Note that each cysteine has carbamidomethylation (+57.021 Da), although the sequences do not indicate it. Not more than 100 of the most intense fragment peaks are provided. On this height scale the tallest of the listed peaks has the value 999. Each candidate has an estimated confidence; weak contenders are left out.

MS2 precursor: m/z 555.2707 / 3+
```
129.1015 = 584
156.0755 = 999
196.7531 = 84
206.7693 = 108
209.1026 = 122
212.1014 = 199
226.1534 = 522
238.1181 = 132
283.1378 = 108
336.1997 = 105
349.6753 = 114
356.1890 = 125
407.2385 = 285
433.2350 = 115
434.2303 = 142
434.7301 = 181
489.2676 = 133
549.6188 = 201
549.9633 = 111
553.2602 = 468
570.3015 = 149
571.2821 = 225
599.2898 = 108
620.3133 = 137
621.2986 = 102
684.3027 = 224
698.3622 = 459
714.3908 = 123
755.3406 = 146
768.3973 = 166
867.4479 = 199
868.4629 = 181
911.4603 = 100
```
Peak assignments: 129.10 = y1-H2O, 283.14 = internal PNA, 336.20 = b3, 407.24 = b4, 489.27 = y5-CH4SO, 553.26 = y5, 570.30 = b5, 684.30 = y6, 698.36 = b6, 755.34 = y7
Putative IDs:
  VVHAYQPNAMGTM(ox)TK 0.98
Modified residues: oxidation on M13
Theoretical neutral mass: 1662.7858 Da
Error: +2.7 ppm
Bonds covered: 7 of 14
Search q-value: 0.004

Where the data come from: The protease used was trypsin. Recorded with HCD fragmentation (instrument: Orbitrap Exploris 480).